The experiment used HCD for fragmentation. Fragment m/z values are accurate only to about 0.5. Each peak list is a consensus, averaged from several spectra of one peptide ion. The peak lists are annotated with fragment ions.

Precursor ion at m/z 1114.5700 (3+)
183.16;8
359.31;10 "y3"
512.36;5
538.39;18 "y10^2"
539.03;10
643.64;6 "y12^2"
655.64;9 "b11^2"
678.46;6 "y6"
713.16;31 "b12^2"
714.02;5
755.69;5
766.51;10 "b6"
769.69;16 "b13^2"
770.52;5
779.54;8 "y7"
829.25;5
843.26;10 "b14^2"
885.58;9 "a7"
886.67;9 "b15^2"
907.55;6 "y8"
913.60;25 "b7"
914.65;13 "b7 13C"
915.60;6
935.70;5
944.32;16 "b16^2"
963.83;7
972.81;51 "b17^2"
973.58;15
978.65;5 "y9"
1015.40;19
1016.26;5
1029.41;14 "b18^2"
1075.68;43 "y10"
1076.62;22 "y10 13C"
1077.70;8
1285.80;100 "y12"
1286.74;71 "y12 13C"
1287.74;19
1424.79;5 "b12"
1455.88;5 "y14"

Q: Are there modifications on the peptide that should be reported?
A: Modifications to report: none.

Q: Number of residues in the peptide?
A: 30 residues.

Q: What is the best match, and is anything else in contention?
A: DLRFPHFPAIDDLFSDGIPLPAQTGFDAIR
Certainty: 99%

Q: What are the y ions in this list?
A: y3, y6, y7, y8, y9, y10, y12 and y14.

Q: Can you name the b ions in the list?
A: b6, b7, b11, b12, b13, b14, b15, b16, b17 and b18.